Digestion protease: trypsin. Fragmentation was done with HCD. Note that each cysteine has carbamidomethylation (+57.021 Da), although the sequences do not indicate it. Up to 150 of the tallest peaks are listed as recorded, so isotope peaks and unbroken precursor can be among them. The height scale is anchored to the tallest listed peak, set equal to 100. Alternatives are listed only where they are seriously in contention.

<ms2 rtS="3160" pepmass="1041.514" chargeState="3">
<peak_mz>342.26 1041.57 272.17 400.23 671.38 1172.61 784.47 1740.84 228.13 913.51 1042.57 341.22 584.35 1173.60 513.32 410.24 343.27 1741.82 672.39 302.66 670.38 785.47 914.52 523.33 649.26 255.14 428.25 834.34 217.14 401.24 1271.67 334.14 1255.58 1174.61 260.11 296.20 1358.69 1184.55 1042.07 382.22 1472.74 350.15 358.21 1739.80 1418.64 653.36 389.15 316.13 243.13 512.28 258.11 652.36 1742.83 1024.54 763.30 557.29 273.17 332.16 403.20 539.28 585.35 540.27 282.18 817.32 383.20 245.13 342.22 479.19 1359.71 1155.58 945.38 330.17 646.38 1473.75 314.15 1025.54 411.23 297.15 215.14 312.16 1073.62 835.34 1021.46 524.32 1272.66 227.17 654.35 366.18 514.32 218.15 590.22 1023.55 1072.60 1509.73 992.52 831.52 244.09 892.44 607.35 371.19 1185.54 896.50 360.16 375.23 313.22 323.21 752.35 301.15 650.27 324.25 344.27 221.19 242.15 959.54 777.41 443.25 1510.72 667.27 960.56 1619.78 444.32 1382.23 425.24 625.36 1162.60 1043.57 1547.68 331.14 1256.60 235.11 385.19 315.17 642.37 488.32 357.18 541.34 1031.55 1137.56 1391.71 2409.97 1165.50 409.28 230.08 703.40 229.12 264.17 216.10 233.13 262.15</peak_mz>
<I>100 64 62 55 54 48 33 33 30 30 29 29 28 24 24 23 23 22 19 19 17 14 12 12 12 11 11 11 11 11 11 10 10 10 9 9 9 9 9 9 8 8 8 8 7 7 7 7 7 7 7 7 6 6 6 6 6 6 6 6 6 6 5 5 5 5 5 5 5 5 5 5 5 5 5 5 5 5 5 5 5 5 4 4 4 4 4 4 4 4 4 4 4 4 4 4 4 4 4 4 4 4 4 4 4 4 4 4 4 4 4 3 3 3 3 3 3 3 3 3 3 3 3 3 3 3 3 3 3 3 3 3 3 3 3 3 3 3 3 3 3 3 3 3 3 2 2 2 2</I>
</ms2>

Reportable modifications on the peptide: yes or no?
No modifications to list.

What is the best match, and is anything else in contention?
1. NLLSLEPFSAMDNAFNSVMQELSAIQPR, near certain

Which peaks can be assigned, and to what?
272.17 [y2+], 400.23 [y3+], 671.38 [y6+], 1172.61 [y10+], 784.47 [y7+], 228.13 [b2+], 913.51 [y8+], 341.22 [b3+], 584.35 [y5+], 1173.60 [y10+ 13C], 513.32 [y4+], 410.24 [b4-H2O+], 672.39 [y6+ 13C], 670.38 [b6+], 785.47 [y7+ 13C], 914.52 [y8+ 13C], 523.33 [b5-H2O+], 649.26 [internal PFSAMD], 255.14 [y2-NH3+], 428.25 [b4+], 217.14 [internal PF-CO], 401.24 [y3+ 13C], 1271.67 [y11+], 1174.61 [y10+ 13C2], 260.11 [internal MQ], 382.22 [y3-H2O+], 1472.74 [y13+], 389.15 [internal MQE], 243.13 [internal LE], 512.28 [y9-H2O++], 258.11 [internal QE], 652.36 [b6-H2O+], 1024.54 [y9-NH3+], 273.17 [y2+ 13C], 332.16 [internal PFS], 403.20 [internal PFSA], 585.35 [y5+ 13C], 383.20 [y3-NH3+], 245.13 [internal PF], 1155.58 [y10-NH3+], 330.17 [internal SLE], 1473.75 [y13+ 13C], 314.15 [internal PFS-H2O], 1025.54 [y9-NH3+ 13C], 215.14 [internal LE-CO], 312.16 [internal SLE-H2O], 227.17 [internal LL], 654.35 [y6-NH3+], 514.32 [y4+ 13C], 1023.55 [y9-H2O+], 371.19 [internal QEL], 896.50 [b8-H2O+], 313.22 [a3+], 323.21 [b3-H2O+], 301.15 [internal NSV], 650.27 [internal PFSAMD 13C], 242.15 [internal IQ], 235.11 [internal FS], 541.34 [b5+], 230.08 [internal DN]

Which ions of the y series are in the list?
y2, y3, y4, y5, y6, y7, y8, y10, y11 and y13.